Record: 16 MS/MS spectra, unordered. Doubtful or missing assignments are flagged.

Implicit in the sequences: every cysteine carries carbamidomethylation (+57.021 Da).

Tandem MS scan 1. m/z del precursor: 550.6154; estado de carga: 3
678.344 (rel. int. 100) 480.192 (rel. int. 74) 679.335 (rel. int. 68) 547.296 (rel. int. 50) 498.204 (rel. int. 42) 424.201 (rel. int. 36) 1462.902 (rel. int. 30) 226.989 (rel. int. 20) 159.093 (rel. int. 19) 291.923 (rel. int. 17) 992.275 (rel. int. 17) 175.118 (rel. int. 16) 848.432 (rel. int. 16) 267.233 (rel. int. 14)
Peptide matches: {"AASSVGITDAVMSWVR": "probable, 90%"}
Calculated monoisotopic mass: 1648.8243 Da
Measured neutral mass: 1648.824 Da
Order taken from the database: A1-D9, A10-V11, S13-V15
Peak identities: 175.118 y1 | 547.296 y4 | 678.344 y5 | 848.432 y7 | 159.093 W immonium

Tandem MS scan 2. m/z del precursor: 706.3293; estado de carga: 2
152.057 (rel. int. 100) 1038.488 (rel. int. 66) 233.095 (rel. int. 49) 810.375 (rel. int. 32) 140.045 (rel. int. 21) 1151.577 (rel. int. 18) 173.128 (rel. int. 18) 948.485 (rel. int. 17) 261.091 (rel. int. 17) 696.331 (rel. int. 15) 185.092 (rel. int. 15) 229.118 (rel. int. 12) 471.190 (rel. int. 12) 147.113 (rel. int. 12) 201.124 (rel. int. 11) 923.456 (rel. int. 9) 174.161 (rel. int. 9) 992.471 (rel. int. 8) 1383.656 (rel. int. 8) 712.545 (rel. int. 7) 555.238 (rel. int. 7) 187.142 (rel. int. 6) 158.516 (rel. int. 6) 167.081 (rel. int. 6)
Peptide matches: {"EMLDLNSFASER": "probable, 90%"}
Calculated monoisotopic mass: 1410.6449 Da
Measured neutral mass: 1410.644 Da
Order taken from the database: E1-M2, S7-R12
Peak identities: 696.331 y6 | 810.375 y7 | 923.456 y8 | 1038.488 y9 | 1151.577 y10 | 261.091 b2 | 471.190 b4-H2O | 233.095 a2 | 201.124 int. LD-CO | 229.118 int. LD

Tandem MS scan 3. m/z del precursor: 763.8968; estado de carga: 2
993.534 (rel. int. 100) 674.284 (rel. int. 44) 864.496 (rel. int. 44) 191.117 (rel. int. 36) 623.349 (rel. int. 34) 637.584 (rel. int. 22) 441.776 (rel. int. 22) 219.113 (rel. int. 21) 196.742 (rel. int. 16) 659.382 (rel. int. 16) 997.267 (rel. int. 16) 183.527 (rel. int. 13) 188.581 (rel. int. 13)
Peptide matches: {"AFESVEQIFSTIR": "probable, 90%"}
Calculated monoisotopic mass: 1525.7777 Da
Measured neutral mass: 1525.779 Da
Order taken from the database: A1-F2, E3-V5, Q7-I8, F9-R13
Peak identities: 623.349 y5 | 864.496 y7 | 993.534 y8 | 219.113 b2 | 191.117 a2

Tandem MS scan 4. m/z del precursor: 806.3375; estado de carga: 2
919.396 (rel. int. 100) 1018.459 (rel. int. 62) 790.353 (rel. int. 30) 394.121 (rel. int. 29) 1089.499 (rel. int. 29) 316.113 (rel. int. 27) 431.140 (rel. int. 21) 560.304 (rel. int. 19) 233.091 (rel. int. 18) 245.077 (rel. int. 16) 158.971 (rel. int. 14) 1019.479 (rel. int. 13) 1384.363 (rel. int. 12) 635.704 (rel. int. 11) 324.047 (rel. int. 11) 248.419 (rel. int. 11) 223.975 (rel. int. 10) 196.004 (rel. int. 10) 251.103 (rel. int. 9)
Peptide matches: {"YDDEAVEDDGENLK": "probable, 90%"}
Calculated monoisotopic mass: 1610.6584 Da
Measured neutral mass: 1610.660 Da
Order taken from the database: Y1-D3, G10-K14
Peak identities: 560.304 y5 | 790.353 y7 | 919.396 y8 | 1018.459 y9 | 1089.499 y10 | 394.121 b3 | 251.103 a2 | 245.077 int. DE | 316.113 int. DEA | 431.140 int. DDEA

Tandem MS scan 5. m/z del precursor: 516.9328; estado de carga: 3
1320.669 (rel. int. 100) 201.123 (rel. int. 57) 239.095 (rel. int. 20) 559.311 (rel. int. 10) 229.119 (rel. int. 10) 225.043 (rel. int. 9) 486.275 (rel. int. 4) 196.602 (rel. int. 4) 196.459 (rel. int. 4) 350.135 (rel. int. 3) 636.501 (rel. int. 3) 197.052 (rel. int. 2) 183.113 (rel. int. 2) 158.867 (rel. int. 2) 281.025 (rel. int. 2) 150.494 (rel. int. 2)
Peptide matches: {"DIGYEIALDRMPR": "probable, 90%"}
Calculated monoisotopic mass: 1547.7766 Da
Measured neutral mass: 1547.777 Da
Order taken from the database: D1-I2, G3-E5, I6-D9, R10-R13
Peak identities: 559.311 y4 | 486.275 y8²⁺ | 1320.669 y11 | 229.119 b2 | 201.123 a2 | 350.135 int. GYE

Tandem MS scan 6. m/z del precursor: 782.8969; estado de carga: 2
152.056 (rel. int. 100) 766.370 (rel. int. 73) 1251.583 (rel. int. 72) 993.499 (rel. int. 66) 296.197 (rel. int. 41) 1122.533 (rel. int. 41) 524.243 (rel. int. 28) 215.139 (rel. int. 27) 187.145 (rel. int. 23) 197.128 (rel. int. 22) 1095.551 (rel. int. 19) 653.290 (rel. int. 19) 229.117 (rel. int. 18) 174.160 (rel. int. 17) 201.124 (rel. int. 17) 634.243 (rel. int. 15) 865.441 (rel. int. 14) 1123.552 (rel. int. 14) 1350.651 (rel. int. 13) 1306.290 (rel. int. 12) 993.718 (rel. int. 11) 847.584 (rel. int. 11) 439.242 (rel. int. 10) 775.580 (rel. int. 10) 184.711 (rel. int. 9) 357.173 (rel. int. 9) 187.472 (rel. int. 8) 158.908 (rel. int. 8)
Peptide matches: {"LTVEEQVLEGEYR": "secure, 99%"}
Calculated monoisotopic mass: 1563.7781 Da
Measured neutral mass: 1563.779 Da
Order taken from the database: L1-T2, G10-R13
Peak identities: 524.243 y4 | 653.290 y5 | 766.370 y6 | 865.441 y7 | 993.499 y8 | 1122.533 y9 | 1251.583 y10 | 1350.651 y11 | 215.139 b2 | 197.128 b2-H2O | 296.197 b3-H2O | 187.145 a2 | 201.124 int. TV | 229.117 int. VE

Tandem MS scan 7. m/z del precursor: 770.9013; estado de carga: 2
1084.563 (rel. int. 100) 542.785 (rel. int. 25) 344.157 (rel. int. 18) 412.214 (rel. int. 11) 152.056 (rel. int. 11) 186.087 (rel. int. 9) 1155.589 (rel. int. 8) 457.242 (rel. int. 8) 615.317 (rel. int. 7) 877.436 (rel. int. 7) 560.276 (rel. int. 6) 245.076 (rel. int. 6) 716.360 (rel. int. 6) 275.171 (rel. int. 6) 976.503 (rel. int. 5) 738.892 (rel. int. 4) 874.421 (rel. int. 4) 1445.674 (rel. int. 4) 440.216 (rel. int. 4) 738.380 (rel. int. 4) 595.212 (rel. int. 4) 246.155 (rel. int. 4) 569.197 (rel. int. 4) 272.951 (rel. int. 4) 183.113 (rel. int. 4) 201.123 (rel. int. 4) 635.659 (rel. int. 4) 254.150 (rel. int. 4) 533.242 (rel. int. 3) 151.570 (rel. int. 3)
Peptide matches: {"LSANAPLDNQLEAGK": "probable, 90%"}
Calculated monoisotopic mass: 1539.7893 Da
Measured neutral mass: 1539.788 Da
Order taken from the database: L1-S2, A3-N4, P6-L7, D8-E12, A13-K15
Peak identities: 275.171 y3 | 874.421 y8 | 1084.563 y10 | 542.785 y10²⁺ | 1155.589 y11 | 201.123 b2 | 457.242 b5 | 183.113 b2-H2O | 254.150 b3-H2O | 440.216 b5-NH3 | 186.087 int. AN | 344.157 int. SANA

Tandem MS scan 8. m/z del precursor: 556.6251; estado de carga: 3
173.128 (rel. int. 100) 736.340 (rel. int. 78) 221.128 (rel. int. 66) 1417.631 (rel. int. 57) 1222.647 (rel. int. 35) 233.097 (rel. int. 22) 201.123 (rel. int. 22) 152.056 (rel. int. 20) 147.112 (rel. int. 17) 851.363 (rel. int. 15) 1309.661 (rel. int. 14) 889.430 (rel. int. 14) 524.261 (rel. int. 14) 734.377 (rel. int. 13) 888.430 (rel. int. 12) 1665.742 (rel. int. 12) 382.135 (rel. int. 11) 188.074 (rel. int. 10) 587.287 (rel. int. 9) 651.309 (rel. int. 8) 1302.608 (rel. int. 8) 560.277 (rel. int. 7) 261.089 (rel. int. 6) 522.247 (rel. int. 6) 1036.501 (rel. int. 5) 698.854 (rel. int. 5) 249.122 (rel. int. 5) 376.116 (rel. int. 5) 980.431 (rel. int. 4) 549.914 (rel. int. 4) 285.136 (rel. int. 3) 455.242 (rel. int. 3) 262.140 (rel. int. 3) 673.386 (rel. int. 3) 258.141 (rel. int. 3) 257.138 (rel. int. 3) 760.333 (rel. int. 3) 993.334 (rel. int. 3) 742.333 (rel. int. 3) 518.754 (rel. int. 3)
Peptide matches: {"SIASSPSDHLGIENIK": "probable, 90%"}
Calculated monoisotopic mass: 1666.8526 Da
Measured neutral mass: 1666.853 Da
Order taken from the database: S1-I2, P6-L10, G11-I15
Peak identities: 147.112 y1 | 673.386 y6 | 1222.647 y11 | 1309.661 y12 | 698.854 y13²⁺ | 734.377 y14²⁺ | 201.123 b2 | 173.128 a2

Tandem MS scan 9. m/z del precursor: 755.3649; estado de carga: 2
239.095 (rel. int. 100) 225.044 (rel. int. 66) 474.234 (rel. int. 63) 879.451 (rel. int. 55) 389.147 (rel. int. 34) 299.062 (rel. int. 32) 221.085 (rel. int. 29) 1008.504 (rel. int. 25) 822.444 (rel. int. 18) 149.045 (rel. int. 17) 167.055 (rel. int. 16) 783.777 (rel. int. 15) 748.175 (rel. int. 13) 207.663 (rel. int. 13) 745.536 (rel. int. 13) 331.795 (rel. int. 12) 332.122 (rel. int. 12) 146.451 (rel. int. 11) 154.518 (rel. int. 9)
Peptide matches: {"[Gln->pyro-Glu]-QYGGIEGPTSQYVK": "probable, 90%"}
Calculated monoisotopic mass: 1508.7147 Da
Measured neutral mass: 1508.715 Da
Order taken from the database: Q1-G3, P8-K14
Peak identities: 822.444 y7 | 879.451 y8 | 1008.504 y9 | 332.122 b3 | 389.147 b4

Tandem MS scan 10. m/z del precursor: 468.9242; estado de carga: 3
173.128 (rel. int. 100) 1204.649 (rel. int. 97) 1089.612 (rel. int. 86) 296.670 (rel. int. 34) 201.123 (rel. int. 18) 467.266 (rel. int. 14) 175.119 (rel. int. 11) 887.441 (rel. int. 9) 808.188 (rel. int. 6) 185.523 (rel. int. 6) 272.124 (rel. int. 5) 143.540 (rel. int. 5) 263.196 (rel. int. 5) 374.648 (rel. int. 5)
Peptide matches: {"SLDGVILDFNRR": "probable, 90%"}
Calculated monoisotopic mass: 1403.7521 Da
Measured neutral mass: 1403.751 Da
Order taken from the database: S1-L2, G4-V5, I6-D8, F9-R11
Peak identities: 175.119 y1 | 296.670 y4²⁺ | 467.266 y7²⁺ | 1089.612 y9 | 1204.649 y10 | 201.123 b2 | 173.128 a2 | 272.124 int. DGV

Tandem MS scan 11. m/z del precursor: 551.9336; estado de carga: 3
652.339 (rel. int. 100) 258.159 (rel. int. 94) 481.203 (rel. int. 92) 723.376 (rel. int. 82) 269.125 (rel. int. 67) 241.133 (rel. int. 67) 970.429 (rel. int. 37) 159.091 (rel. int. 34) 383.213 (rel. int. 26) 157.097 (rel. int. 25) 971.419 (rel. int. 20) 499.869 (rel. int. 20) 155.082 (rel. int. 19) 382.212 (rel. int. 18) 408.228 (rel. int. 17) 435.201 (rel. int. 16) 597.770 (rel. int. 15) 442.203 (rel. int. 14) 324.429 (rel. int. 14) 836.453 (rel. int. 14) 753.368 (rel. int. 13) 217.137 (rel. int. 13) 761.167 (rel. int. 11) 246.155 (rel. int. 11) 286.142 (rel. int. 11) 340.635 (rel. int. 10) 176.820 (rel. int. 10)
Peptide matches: {"WVGVELDDDEIHAR": "uncertain, 60%", "something else": "uncertain, 40%"}
Measured neutral mass: 1652.779 Da
Peak identities: 246.155 y2 | 383.213 y3 | 970.429 y8 | 597.770 y10-H2O²⁺ | 258.159 a2 | 286.142 int. GVE | 159.091 W immonium

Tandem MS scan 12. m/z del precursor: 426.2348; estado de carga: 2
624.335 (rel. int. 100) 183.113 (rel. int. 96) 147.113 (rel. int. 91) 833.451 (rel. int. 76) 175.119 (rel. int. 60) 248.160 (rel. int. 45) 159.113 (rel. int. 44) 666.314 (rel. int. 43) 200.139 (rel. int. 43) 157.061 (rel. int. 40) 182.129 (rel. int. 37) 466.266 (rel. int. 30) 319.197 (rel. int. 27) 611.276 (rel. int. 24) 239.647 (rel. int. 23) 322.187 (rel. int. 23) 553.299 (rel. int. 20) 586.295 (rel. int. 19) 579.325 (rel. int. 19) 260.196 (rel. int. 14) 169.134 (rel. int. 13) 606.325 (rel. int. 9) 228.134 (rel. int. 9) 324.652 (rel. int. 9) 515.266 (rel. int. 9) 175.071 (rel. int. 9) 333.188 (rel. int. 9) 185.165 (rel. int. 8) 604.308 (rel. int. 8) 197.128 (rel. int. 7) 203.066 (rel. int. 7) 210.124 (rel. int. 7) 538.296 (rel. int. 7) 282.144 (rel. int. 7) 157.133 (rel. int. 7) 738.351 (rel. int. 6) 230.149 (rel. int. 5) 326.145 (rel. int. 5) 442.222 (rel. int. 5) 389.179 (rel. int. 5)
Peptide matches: {"QVASFATK": "secure, 99%"}
Calculated monoisotopic mass: 850.4549 Da
Measured neutral mass: 850.455 Da
Order taken from the database: Q1-V2
Peak identities: 147.113 y1 | 248.160 y2 | 319.197 y3 | 466.266 y4 | 553.299 y5 | 624.335 y6 | 228.134 b2 | 604.308 b6 | 230.149 y2-H2O | 606.325 y6-H2O | 210.124 b2-H2O | 282.144 b3-NH3 | 515.266 b5-H2O | 586.295 b6-H2O | 200.139 a2

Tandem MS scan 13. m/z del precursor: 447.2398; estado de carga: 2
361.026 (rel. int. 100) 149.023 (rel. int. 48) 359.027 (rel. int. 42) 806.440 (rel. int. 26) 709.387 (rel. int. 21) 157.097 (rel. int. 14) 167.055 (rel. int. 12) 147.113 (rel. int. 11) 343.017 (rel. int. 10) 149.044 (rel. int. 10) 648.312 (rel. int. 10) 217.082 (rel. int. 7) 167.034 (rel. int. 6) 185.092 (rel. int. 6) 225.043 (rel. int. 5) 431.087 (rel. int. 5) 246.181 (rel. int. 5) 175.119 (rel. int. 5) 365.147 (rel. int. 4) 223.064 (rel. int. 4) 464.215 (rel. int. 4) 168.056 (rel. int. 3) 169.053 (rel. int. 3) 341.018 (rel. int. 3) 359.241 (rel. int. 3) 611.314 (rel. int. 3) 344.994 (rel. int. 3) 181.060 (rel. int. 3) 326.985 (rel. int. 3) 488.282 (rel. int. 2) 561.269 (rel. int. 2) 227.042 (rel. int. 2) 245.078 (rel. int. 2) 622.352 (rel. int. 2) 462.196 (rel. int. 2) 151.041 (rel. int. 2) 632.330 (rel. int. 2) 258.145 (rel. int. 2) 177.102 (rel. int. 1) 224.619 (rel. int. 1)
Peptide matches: {"SPSNYVVK": "secure, 98%"}
Calculated monoisotopic mass: 892.4654 Da
Measured neutral mass: 892.465 Da
Order taken from the database: N4-V6
Peak identities: 147.113 y1 | 246.181 y2 | 622.352 y5 | 709.387 y6 | 806.440 y7 | 185.092 b2 | 157.097 a2 | 365.147 int. SNY | 462.196 int. PSNY | 464.215 int. SNYV | 561.269 int. PSNYV

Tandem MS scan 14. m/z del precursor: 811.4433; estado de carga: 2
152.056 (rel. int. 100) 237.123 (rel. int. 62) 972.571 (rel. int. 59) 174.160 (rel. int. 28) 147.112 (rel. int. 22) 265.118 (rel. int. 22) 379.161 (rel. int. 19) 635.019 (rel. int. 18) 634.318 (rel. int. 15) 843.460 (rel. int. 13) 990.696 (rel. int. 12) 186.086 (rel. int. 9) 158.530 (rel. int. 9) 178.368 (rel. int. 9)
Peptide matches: {"TYNASITLQEQLIK": "probable, 90%"}
Calculated monoisotopic mass: 1620.8723 Da
Measured neutral mass: 1620.872 Da
Order taken from the database: T1-Y2, A4-I6, T7-I13
Peak identities: 147.112 y1 | 972.571 y8 | 265.118 b2 | 379.161 b3 | 237.123 a2 | 186.086 int. NA

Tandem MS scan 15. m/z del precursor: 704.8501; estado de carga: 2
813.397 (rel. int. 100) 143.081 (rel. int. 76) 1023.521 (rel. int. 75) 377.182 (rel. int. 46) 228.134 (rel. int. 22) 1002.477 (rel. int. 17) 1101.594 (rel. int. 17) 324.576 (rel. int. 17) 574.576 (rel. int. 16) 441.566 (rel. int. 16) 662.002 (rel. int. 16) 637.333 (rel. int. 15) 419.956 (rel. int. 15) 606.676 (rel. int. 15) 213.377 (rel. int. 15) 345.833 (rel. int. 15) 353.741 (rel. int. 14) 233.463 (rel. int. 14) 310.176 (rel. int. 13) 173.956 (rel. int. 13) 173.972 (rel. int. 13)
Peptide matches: {"AAENPLPAGMFYK": "probable, 90%"}
Calculated monoisotopic mass: 1407.6857 Da
Measured neutral mass: 1407.686 Da
Order taken from the database: E3-N4, P5-L6, P7-F11, Y12-K13
Peak identities: 310.176 y2 | 813.397 y7 | 1023.521 y9 | 143.081 b2

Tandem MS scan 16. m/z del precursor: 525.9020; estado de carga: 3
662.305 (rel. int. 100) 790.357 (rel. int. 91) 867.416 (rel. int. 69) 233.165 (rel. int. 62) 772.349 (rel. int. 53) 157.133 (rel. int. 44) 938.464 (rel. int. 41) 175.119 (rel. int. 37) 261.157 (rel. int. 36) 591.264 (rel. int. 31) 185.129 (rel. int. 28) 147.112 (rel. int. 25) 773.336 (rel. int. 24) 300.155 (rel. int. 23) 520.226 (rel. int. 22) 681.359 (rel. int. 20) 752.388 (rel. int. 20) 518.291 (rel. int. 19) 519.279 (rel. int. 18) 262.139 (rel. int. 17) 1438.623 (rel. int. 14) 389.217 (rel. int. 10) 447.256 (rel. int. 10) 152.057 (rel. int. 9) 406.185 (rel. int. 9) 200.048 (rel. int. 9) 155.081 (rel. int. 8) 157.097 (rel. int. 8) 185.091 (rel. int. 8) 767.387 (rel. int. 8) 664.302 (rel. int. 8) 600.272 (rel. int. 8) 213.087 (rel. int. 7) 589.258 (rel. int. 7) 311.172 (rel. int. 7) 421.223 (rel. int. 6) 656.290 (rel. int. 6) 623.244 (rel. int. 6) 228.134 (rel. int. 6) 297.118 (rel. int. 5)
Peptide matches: {"SPENHDEFTSAVDK": "probable, 90%"}
Calculated monoisotopic mass: 1574.6849 Da
Measured neutral mass: 1574.684 Da
Order taken from the database: S1-P2, E3-E7, F8-T9, S10-V12
Peak identities: 147.112 y1 | 262.139 y2 | 519.279 y5 | 767.387 y7 | 185.091 b2 | 157.097 a2 | 520.226 parent-NH3³⁺

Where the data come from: The biological material was derived from Caenorhabditis elegans. Digestion enzyme: trypsin. The instrument was Q Exactive. Peaks come from MaxQuant's processed lists, in which most multiply charged fragments are given as 1+.